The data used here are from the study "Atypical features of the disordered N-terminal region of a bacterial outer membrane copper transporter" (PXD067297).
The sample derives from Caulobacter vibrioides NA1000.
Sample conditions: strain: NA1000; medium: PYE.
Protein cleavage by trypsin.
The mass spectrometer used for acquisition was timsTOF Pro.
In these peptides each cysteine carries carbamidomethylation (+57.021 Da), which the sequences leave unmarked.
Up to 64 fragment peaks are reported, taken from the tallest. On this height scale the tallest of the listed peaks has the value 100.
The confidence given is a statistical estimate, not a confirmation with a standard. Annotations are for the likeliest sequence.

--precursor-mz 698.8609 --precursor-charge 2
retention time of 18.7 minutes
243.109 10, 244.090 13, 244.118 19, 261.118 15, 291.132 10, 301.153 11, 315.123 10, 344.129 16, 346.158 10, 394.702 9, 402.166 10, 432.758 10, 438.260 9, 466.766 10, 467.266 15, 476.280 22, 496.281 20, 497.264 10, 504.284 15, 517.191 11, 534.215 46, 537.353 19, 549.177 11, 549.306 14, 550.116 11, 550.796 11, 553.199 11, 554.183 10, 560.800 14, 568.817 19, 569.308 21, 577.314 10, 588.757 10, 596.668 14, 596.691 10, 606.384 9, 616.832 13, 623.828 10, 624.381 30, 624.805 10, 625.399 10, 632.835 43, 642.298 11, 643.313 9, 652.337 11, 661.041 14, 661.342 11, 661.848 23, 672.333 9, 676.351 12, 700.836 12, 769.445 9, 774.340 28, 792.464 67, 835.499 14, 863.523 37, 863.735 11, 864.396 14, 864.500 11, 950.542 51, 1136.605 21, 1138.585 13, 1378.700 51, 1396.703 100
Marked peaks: 261.118 is y3, 534.215 is y6, 537.353 is b5, 624.381 is b6, 792.464 is b8, 863.523 is b9, 950.542 is b10, 504.284 is b11(2+), 1136.605 is b12, 568.817 is b12(2+), 632.835 is b13(2+), 661.342 is b14(2+), 243.109 is y3-H2O, 244.090 is y3-NH3, 517.191 is y6-NH3, 466.766 is b10-H2O(2+), 467.266 is b10-NH3(2+), 623.828 is b13-H2O(2+), 652.337 is b14-H2O(2+)
Potential peptides:
1) IGRPLSPAASGEQGG: 0.99
Molecular formula: C58H97N19O21
Calculated mass: 1395.7106 Da
Precursor error: -2.4 ppm
Cleavages seen: 9 of 14
From protein: DUF3089 domain-containing protein (CCNA_01500, A0A0H3C6S2)
Measured neutral mass: 1395.707 Da